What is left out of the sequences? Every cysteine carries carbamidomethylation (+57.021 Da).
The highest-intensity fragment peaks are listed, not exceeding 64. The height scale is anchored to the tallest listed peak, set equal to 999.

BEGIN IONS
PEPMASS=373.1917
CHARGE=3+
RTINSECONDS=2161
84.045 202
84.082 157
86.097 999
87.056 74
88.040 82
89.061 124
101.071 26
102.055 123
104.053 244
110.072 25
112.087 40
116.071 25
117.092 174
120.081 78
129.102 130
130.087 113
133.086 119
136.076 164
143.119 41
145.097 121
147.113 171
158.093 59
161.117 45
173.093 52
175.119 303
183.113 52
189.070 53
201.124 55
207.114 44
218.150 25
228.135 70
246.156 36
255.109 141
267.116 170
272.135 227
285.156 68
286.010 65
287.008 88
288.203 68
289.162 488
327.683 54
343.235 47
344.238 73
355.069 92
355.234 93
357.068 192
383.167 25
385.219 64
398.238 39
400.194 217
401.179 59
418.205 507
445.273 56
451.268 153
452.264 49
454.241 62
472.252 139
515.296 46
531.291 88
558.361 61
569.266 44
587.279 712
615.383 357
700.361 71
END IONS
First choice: DRLSDLENR
Estimated confidence: near certain, 99%
Modified residues: none
Calculated mass: 1116.5523 Da
Explained intensity: 56%
Cleavages seen: 7 of 8
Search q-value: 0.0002
Observed mass: 1116.553 Da
Peak annotations:
mz,ion
84.045,immonium E-H2O
86.097,immonium L/I
87.056,immonium N
88.040,a1
102.055,immonium E
112.087,immonium R-NH3
158.093,y1-NH3
175.119,y1
183.113,int. LS-H2O
201.124,int. LS
255.109,b2-NH3
272.135,b2
289.162,y2
385.219,b3
400.194,y3-H2O
401.179,y3-NH3
418.205,y3
454.241,b4-H2O
472.252,b4
531.291,y4
569.266,b5-H2O
587.279,b5
700.361,b6

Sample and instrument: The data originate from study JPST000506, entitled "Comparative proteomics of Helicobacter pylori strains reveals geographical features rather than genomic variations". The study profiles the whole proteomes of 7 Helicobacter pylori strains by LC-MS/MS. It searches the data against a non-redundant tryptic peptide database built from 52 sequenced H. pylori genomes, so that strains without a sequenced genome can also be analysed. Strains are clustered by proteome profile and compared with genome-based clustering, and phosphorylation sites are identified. Sample conditions: organism: Helicobacter pylori. Cleavage enzyme: trypsin.